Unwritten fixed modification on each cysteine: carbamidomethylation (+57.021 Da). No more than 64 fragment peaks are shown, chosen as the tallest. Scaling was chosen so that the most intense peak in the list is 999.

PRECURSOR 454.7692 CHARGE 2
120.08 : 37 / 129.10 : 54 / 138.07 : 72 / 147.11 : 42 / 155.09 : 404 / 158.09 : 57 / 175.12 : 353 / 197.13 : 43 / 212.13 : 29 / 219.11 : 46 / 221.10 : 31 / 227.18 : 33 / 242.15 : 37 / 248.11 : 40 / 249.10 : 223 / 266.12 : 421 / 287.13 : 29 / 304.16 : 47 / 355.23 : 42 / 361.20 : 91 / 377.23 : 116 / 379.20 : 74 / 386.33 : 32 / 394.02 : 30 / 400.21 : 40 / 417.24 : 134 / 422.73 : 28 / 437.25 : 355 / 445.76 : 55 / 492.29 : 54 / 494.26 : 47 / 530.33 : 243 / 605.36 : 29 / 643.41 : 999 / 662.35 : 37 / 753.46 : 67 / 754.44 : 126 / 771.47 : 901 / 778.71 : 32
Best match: HQLILER 99%
Calculated mass: 907.5240 Da; Mass error: -0.1 ppm; Intensity explained: 75%; Protein match: SWI/SNF complex subunit SMARCC2 (swsn-1, H8ESF3); Protein positions: 513-519; Taxon: Caenorhabditis elegans; Residues the ladder does not order: none
Labelled peaks: 158.09 y1-NH3, 175.12 y1, 227.18 int(LI), 242.15 int(QL), 248.11 b2-H2O, 249.10 b2-NH3, 266.12 b2, 287.13 y2-NH3, 304.16 y2, 361.20 b3-H2O, 377.23 y6-H2O++, 379.20 b3, 400.21 y3-NH3, 417.24 y3, 445.76 precursor-H2O++, 492.29 b4, 530.33 y4, 643.41 y5, 753.46 y6-H2O, 754.44 y6-NH3, 771.47 y6

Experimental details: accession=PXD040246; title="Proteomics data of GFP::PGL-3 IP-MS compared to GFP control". The specimen is from Caenorhabditis elegans. Recorded for this sample: material: embryos; treatment: heat stress (26 °C); extract: GFP-Trap immunoprecipitation. The protease used was trypsin. The instrument was Orbitrap Exploris 480, and the fragmentation method was HCD.